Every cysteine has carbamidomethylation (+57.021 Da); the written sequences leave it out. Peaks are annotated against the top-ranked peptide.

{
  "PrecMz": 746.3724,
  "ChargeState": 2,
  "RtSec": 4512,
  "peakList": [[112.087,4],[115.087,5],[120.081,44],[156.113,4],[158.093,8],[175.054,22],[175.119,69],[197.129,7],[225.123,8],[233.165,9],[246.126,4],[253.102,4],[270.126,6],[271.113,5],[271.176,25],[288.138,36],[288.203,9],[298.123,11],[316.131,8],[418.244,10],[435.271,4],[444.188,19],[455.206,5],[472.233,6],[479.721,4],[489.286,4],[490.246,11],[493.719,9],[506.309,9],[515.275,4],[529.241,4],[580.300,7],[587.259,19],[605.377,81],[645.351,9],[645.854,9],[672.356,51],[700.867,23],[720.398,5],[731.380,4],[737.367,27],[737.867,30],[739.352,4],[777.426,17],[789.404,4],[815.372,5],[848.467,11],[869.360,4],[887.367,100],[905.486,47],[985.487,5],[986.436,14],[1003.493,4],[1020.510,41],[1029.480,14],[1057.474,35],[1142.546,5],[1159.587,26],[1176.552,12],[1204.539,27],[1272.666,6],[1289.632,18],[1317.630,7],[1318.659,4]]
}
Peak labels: 175.119 -> y1, 288.203 -> y2, 435.271 -> y3, 506.309 -> y4, 605.377 -> y5, 720.398 -> y6, 777.426 -> y7, 848.467 -> y8, 905.486 -> y9, 1020.510 -> y10, 645.351 -> y12++, 316.131 -> b2, 472.233 -> b3, 587.259 -> b4, 887.367 -> b8, 444.188 -> b8++, 986.436 -> b9, 493.719 -> b9++, 1057.474 -> b10, 529.241 -> b10++, 1204.539 -> b11, 1317.630 -> b12, 158.093 -> y1-NH3, 271.176 -> y2-NH3, 418.244 -> y3-NH3, 489.286 -> y4-NH3, 1003.493 -> y10-NH3, 1159.587 -> y11-NH3, 580.300 -> y11-NH3++, 1272.666 -> y12-NH3, 298.123 -> b2-H2O, 455.206 -> b3-NH3, 869.360 -> b8-H2O, 175.054 -> a1, 288.138 -> a2, 1029.480 -> a10, 1176.552 -> a11, 1289.632 -> a12, 737.367 -> precursor-H2O++, 737.867 -> precursor-NH3++, 112.087 -> immonium R-NH3, 120.081 -> immonium F, 645.854 -> y12++ isotope
Sequence: [+42.0106]-CLRDGAGDVAFIR
Match confidence: secure
Modifications: acetylation on the N-terminus | Chemical formula: C63H102N20O20S | Monoisotopic mass: 1490.7300 Da | Share of listed intensity explained: 83% | Backbone bonds with an ion: 12 of 12 | Protein: Lactotransferrin (LTF, P02788) | Residues: 217-229 | Observed mass: 1490.730 Da | Residues the ladder does not order: none

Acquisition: The specimen is from Homo sapiens. Proteolysis was carried out with trypsin. Dissociation method: HCD.